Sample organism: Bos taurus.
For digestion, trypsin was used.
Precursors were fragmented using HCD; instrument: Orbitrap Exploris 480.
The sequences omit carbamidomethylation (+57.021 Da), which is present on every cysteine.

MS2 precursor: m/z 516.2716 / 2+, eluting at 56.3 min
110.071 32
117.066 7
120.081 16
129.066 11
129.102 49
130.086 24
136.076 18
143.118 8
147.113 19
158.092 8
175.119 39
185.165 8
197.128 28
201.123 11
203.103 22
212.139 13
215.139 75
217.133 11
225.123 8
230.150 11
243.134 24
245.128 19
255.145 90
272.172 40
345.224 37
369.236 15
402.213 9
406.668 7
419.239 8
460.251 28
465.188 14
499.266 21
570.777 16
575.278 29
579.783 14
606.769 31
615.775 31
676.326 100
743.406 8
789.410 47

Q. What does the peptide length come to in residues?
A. 9 residues.

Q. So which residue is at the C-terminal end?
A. The residue is arginine (R).

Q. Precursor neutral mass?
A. 1030.529 Da, from (m/z − 1.00728) × 2.

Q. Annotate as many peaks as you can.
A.
  175.119 y1 +R
  345.224 y3 +GI
  460.251 y4 +D
  575.278 y5 +D
  676.326 y6 +T
  789.410 y7 +I
  243.134 b2 +EL
  158.092 y1-NH3
  225.123 b2-H2O
  215.139 a2

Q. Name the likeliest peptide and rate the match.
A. ELITDDGIR, very strong

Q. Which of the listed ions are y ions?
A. y1, y3, y4, y5, y6 and y7.

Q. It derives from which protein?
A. F-box/LRR-repeat protein 20 (FBXL20, Q58DG6), residues 336 to 344.

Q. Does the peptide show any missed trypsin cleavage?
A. No missed sites.

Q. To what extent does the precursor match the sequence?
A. Against the calculated m/z of 516.2720, the error is -0.8 ppm.